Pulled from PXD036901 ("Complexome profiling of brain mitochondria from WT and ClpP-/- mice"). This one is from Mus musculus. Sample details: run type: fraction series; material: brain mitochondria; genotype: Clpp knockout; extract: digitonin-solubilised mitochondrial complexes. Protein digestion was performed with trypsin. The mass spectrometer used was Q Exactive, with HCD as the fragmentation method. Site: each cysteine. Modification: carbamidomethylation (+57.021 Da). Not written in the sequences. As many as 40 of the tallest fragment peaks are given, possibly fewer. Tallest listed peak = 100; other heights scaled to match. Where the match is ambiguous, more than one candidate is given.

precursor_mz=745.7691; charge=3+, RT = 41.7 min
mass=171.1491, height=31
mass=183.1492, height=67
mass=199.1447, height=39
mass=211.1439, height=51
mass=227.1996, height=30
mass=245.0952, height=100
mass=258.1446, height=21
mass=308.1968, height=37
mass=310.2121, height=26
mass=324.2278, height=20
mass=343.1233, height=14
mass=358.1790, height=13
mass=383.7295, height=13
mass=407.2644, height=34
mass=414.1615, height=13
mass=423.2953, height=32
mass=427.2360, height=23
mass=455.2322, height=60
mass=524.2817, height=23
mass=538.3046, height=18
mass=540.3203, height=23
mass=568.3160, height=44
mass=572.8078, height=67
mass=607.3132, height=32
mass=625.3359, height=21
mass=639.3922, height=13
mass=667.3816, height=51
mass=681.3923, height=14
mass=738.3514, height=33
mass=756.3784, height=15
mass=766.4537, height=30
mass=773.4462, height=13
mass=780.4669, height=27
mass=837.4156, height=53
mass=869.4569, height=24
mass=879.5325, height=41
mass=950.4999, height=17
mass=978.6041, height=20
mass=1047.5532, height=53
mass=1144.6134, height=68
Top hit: VVLPM[+15.9949]PILVLPPIVMSMLEK, probability 98%
Formula: C105H183N21O25S3 | Calculated monoisotopic mass: 2234.2856 Da | Mass error: -0.1 ppm | Intensity explained: 83% | Cleavages seen: 10 of 19 | Protein match: Sideroflexin-5 (Sfxn5, Q925N0) | Position in protein: 259-278 | Taxon: Mus musculus | Order taken from the database: L3-I7, S16-K20
Identified fragments: int PM[+15.9949] at 245.0952 | y10 at 1144.6134 | int LP-28 at 183.1492 | y10(2+) at 572.8078 | int LPM[+15.9949]P at 455.2322 | y9 at 1047.5532 | y7 at 837.4156 | int PM[+15.9949]PILV at 667.3816 | int LP at 211.1439 | int PM[+15.9949]PIL at 568.3160 | b8 at 879.5325 | b2 at 199.1447 | int LPP at 308.1968 | int VLPP at 407.2644 | y6 at 738.3514 | y5 at 607.3132 | int PILV at 423.2953 | a2 at 171.1491 | b7 at 766.4537 | int VLP at 310.2121 | y9(2+) at 524.2817 | y2-18 at 258.1446 | int PPIVMS at 625.3359 | int PIL at 324.2278 | b9 at 978.6041 | b5-18 at 538.3046 | y8 at 950.4999 | int LPM[+15.9949] at 358.1790